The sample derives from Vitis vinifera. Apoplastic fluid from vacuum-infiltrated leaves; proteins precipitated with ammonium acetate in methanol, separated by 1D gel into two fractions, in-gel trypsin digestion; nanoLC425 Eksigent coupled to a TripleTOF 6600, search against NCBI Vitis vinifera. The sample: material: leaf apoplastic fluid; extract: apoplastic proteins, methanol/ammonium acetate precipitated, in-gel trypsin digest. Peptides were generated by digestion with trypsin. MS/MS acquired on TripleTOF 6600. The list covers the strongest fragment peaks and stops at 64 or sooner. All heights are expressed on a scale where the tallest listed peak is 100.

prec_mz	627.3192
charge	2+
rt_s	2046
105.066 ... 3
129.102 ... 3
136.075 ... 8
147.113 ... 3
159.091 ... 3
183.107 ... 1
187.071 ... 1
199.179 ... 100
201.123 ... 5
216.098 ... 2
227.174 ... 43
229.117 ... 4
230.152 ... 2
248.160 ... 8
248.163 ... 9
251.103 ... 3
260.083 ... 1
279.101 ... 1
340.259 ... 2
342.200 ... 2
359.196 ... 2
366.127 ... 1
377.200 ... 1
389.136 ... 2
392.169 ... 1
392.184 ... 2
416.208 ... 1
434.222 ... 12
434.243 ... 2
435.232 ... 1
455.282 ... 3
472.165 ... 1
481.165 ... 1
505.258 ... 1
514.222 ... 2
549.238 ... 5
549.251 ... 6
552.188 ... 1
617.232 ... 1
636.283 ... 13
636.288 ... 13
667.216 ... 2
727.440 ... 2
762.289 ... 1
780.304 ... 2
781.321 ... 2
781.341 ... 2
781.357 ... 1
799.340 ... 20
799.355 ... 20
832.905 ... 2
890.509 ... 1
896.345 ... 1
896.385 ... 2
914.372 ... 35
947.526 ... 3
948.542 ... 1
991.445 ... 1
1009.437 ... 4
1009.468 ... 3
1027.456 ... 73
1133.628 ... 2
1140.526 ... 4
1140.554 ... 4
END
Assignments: 147.11 y1, 248.16 y2, 377.20 y3, 434.22 y4, 549.25 y5, 636.28 y6, 799.34 y7, 914.37 y8, 1027.46 y9, 514.22 y9++, 1140.55 y10, 227.17 b2, 340.26 b3, 455.28 b4, 129.10 y1-H2O, 230.15 y2-H2O, 359.20 y3-H2O, 416.21 y4-H2O, 781.34 y7-H2O, 896.35 y8-H2O, 1009.44 y9-H2O, 199.18 a2, 187.07 internal-GE, 201.12 internal-LD-CO, 229.12 internal-LD, 251.10 internal-YS, 260.08 internal-SDG, 279.10 internal-DY, 342.20 internal-ILD, 366.13 internal-DYS, 389.14 internal-SDGE, 392.18 internal-LDY, 505.26 internal-ILDY, 136.08 imm Y, 435.23 y4 iso1
Candidate: LILDYSDGETK (confidence 0.99)
PTMs: none | Elemental formula: C55H88N12O21 | Precursor error: +4.1 ppm | Intensity explained: 80% | Bond coverage: 10 of 10 | Precursor neutral mass: 1252.624 Da